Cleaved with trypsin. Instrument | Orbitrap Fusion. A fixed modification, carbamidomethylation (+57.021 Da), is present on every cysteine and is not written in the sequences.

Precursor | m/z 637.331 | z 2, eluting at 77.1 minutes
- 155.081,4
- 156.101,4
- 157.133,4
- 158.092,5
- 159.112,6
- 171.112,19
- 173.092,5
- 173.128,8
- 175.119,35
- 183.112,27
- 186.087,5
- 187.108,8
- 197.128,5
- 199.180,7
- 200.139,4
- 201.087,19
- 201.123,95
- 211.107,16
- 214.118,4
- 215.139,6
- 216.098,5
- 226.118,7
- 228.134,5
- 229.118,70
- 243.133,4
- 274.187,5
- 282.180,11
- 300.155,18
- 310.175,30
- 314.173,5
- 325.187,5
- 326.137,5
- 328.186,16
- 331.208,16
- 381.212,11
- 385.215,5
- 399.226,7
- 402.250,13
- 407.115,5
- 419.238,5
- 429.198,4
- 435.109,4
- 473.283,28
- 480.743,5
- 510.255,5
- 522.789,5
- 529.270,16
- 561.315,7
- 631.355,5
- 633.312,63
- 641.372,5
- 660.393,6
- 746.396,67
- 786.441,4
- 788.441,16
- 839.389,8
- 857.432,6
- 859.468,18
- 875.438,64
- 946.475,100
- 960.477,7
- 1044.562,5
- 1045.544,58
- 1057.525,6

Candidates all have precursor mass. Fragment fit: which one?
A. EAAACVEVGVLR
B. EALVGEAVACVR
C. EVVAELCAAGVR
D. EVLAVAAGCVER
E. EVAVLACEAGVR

C, that is, EVVAELCAAGVR. Matched b and y ion counts: 2 for A, 6 for B, 13 for C, 3 for D and 9 for E.

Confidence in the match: 0.99
Annotated peaks:
158.092 y1-NH3
171.112 internal VA
173.092 internal AE-CO
175.119 y1
201.087 internal AE
201.123 a2
211.107 b2-H2O
215.139 internal EL-CO
228.134 internal AGV
229.118 b2
243.133 internal EL
274.187 y2
300.155 internal VAE
310.175 b3-H2O
314.173 internal AEL
328.186 b3
331.208 y3
381.212 b4-H2O
385.215 y4-NH3
399.226 b4
402.250 y4
473.283 y5
510.255 b5-H2O
633.312 y6
746.396 y7
857.432 y8-H2O
875.438 y8
946.475 y9
1045.544 y10